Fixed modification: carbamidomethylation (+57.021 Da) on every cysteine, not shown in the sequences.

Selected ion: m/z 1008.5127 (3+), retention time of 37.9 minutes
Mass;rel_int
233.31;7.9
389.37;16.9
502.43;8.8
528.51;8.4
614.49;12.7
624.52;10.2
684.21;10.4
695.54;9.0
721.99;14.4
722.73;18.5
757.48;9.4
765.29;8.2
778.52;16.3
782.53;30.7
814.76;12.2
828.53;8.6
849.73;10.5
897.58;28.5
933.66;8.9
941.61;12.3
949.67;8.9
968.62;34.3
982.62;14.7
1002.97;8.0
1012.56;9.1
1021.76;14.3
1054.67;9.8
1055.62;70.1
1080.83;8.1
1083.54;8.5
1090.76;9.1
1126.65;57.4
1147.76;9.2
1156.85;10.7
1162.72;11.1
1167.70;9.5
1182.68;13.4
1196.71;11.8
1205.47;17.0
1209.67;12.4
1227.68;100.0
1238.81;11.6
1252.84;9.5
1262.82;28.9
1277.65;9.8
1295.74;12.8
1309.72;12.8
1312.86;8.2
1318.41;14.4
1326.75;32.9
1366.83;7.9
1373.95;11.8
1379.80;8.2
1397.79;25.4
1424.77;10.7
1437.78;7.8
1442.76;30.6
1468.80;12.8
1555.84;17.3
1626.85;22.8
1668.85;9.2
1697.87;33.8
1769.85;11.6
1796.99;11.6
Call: FIQLLDDHPTFDLAAVTASADSAGKTYR
Estimated probability: 0.99
Modified residues: none
Calculated mass: 3022.5036 Da
Precursor error: +4.2 ppm
Intensity explained: 73%
Cleavages seen: 17 of 27
Residues the ladder does not order: F1-Q3, D7-H8, P9-D12, G24-R28
Peak identities:
624.52,y5
695.54,y6
782.53,y7
897.58,y8
968.62,y9
1055.62,y10
528.51,y10^2+
1126.65,y11
1227.68,y12
614.49,y12^2+
1326.75,y13
1397.79,y14
1468.80,y15
1021.76,y20^2+
1147.76,y22^2+
1205.47,y23^2+
1318.41,y25^2+
389.37,b3
502.43,b4
982.62,b8
1442.76,b12
721.99,b12^2+
1555.84,b13
778.52,b13^2+
1626.85,b14
1697.87,b15
849.73,b15^2+
1796.99,b16
949.67,b17^2+
1209.67,y12-H2O
1379.80,y14-H2O
1012.56,y20-H2O^2+
1252.84,y24-H2O^2+
828.53,b7-NH3
1162.72,b10-H2O
1424.77,b12-H2O
233.31,a2
1002.97,precursor-H2O^3+

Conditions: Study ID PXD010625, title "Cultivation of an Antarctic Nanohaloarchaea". Sample details: run type: fraction series; organism: Candidatus Nanohaloarchaeum antarcticus with Halorubrum lacusprofundi (enrichment co-culture); material: cells (whole cell protein extract); extract: SDS-PAGE gel slice, in-gel trypsin digest; fraction: gel slice below 52 kDa. Enzyme used for proteolysis: trypsin. Analysis was carried out on Orbitrap Fusion Lumos. Fragment tolerance: 0.5 m/z.